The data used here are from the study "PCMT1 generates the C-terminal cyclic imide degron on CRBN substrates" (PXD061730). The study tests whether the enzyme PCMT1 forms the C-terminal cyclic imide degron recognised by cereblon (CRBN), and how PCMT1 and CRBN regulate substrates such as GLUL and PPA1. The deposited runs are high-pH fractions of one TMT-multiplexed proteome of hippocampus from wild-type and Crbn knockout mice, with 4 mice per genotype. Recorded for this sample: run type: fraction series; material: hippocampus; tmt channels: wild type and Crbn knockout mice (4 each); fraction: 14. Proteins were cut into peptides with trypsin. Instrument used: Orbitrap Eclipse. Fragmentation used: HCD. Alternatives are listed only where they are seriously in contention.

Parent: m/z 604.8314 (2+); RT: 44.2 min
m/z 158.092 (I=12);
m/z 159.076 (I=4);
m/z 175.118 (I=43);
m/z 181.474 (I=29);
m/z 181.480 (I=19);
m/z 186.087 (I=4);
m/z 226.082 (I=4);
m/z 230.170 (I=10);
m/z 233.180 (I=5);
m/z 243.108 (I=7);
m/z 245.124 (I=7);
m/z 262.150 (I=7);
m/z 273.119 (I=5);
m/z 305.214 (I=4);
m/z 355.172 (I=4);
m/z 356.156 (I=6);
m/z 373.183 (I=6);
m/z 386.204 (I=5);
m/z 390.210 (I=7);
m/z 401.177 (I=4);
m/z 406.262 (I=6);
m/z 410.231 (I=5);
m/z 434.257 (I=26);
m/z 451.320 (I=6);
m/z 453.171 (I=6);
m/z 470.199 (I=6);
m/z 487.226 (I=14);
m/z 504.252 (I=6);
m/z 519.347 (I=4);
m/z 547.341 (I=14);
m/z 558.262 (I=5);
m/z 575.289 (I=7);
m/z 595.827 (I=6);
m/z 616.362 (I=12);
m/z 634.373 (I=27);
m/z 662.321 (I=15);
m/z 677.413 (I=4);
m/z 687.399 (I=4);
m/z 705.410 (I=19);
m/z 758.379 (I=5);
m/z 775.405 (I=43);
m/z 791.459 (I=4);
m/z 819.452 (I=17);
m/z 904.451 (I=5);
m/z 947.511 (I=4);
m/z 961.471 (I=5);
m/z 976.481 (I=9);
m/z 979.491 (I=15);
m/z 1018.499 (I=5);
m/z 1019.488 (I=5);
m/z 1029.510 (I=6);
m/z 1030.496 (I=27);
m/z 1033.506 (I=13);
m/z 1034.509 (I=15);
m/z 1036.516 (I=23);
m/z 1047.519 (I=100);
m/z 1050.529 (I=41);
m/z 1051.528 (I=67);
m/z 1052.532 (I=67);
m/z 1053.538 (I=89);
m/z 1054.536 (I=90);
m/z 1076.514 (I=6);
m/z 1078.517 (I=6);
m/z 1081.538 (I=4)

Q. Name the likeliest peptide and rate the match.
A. [+304.2071]-ELSANQSR - very high, 99%

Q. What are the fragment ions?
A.
175.118	y1
262.150	y2
390.210	y3
504.252	y4
575.289	y5
662.321	y6
775.405	y7
434.257	b1
547.341	b2
634.373	b3
705.410	b4
819.452	b5
947.511	b6
158.092	y1-NH3
245.124	y2-NH3
373.183	y3-NH3
487.226	y4-NH3
558.262	y5-NH3
758.379	y7-NH3
616.362	b3-H2O
687.399	b4-H2O
406.262	a1
519.347	a2
677.413	a4
791.459	a5
595.827	precursor-H2O²⁺
273.119	SAN internal
386.204	LSAN internal
401.177	SANQ internal
305.214	cleaved tag

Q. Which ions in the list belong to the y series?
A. y1, y2, y3, y4, y5, y6 and y7.

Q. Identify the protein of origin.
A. Spectrin alpha chain, non-erythrocytic 1 (SPTAN1, Q13813, Homo sapiens), residues 620 to 627 (shared; other genes: 1).

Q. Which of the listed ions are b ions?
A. b1, b2, b3, b4, b5 and b6.